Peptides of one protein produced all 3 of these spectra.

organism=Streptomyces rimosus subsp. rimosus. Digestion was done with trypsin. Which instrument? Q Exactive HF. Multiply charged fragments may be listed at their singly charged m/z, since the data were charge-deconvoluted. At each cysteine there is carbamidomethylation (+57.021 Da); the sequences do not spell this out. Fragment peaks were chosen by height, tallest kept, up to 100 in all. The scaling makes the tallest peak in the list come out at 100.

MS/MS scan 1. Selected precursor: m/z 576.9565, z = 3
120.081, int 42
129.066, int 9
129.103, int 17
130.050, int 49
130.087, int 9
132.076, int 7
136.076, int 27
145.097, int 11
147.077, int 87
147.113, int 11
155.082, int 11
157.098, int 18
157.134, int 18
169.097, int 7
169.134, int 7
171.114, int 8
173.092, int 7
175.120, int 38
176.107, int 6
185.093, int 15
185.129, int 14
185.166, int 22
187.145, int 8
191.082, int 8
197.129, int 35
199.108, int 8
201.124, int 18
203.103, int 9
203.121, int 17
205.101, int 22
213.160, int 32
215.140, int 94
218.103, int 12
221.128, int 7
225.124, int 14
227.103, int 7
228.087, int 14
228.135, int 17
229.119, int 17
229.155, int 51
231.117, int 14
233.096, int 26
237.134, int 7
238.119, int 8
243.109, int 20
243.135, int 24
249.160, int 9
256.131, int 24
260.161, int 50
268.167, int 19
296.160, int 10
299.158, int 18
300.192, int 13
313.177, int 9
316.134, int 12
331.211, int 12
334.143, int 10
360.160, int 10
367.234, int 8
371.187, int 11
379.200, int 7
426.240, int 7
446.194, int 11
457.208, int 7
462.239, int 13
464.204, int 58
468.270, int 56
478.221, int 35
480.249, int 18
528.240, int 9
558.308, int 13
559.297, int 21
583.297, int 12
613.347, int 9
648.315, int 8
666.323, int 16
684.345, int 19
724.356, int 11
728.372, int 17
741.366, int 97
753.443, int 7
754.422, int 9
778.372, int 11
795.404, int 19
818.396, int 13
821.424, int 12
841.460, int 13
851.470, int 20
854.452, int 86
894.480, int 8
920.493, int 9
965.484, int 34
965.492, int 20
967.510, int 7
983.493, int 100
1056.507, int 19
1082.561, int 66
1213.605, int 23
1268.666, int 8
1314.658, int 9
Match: ELATTMVELGTDHGVR
ID confidence: 99%
Ion assignments: y1 = 175.12 | a2 = 215.14 | b2-H2O = 225.12 | b2 = 243.14 | b3-H2O = 296.16 | int TTM-H2O = 316.13 | y3 = 331.21 | int TTM = 334.14 | int MVE = 360.16 | y7(2+) = 371.19 | y4 = 468.27 | y5 = 583.30 | y6 = 684.35 | b7-H2O = 728.37 | y7 = 741.37 | y8 = 854.45 | y9-H2O = 965.48 | y9 = 983.49 | y10 = 1082.56 | y11 = 1213.61 | y12 = 1314.66

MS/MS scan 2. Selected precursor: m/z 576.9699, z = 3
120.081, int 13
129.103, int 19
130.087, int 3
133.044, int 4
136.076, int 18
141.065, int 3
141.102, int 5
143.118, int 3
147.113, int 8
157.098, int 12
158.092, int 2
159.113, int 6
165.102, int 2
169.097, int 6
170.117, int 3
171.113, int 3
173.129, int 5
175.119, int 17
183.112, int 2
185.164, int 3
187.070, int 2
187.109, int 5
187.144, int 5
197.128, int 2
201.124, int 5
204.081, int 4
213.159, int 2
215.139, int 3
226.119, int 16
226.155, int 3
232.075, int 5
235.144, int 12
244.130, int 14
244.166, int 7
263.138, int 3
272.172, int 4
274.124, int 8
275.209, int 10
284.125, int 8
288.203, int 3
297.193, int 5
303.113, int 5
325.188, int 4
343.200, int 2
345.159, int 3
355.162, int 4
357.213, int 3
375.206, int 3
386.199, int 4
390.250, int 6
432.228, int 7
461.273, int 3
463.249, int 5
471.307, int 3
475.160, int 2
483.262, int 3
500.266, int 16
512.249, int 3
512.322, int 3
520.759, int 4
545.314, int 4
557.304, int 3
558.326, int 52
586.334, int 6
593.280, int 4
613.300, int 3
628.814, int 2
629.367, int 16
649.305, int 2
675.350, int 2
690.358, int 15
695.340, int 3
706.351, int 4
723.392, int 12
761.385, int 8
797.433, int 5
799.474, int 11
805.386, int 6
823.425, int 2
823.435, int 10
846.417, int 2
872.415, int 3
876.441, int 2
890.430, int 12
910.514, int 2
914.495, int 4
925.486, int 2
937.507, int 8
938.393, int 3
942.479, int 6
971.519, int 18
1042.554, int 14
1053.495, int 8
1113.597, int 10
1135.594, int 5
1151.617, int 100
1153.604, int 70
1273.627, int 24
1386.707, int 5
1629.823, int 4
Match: VGSVICAAGDGLAPADKK
ID confidence: 99%
Ion assignments: a2 = 129.10 | y1-NH3 = 130.09 | C(cam) immonium = 133.04 | y1 = 147.11 | b2 = 157.10 | y3-NH3(2+) = 187.11 | b3-H2O = 226.12 | b3 = 244.13 | y2 = 275.21 | int PAD = 284.13 | int CAA = 303.11 | b4-H2O = 325.19 | b4 = 343.20 | int ICA = 345.16 | int APAD = 355.16 | int GSVI = 357.21 | y4 = 461.27 | y12(2+) = 557.30 | y5 = 558.33 | y6 = 629.37 | y8 = 799.47 | y9 = 914.50 | y10 = 971.52 | y11 = 1042.55 | y12 = 1113.60 | y13 = 1273.63 | y14 = 1386.71 | y17 = 1629.82

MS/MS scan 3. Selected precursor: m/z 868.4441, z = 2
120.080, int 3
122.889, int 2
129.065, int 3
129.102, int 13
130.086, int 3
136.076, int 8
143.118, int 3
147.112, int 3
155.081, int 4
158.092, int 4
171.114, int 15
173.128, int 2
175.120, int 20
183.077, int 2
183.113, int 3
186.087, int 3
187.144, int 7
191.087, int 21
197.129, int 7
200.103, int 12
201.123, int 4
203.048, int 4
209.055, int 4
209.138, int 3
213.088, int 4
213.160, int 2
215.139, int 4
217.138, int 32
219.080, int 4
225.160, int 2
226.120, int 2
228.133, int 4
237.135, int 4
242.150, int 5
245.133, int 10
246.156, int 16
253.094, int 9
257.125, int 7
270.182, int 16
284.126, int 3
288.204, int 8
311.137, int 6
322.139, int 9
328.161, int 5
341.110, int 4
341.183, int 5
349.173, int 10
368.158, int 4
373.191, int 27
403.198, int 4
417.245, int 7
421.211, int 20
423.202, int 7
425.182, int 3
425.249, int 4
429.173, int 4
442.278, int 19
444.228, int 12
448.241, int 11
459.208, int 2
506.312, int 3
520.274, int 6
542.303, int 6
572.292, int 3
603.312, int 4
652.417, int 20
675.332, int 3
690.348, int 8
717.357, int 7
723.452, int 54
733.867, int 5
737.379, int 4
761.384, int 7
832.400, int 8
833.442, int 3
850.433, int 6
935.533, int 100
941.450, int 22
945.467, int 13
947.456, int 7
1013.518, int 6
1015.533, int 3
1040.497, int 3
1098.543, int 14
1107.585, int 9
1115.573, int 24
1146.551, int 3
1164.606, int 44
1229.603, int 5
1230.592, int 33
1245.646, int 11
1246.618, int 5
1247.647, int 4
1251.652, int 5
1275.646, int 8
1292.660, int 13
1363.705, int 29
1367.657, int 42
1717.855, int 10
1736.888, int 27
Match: MIQAQGGDPDAPLPVAR
ID confidence: 99%
Ion assignments: int VA-CO = 143.12 | y1-NH3 = 158.09 | int VA = 171.11 | y1 = 175.12 | int QG = 186.09 | int PV = 197.13 | int QA = 200.10 | int DP = 213.09 | a2 = 217.14 | int IQ = 242.15 | b2 = 245.13 | y2 = 246.16 | int AQG = 257.13 | int PDA = 284.13 | int QAQ = 328.16 | b3 = 373.19 | y4-NH3 = 425.25 | y4 = 442.28 | b4 = 444.23 | b5 = 572.29 | y6 = 652.42 | y7 = 723.45 | y15-H2O(2+) = 737.38 | y9 = 935.53 | y11 = 1107.59 | y12 = 1164.61 | y13-NH3 = 1275.65 | y13 = 1292.66 | y14 = 1363.71

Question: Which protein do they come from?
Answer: Pyrimidine-nucleoside phosphorylase (pdp, A0ABY3YZG9).

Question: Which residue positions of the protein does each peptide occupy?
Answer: VGSVICAAGDGLAPADKK (146-163), ELATTMVELGTDHGVR (216-231), MIQAQGGDPDAPLPVAR (306-322).

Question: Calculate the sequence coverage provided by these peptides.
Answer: Of 425 residues, they cover 51 (12%).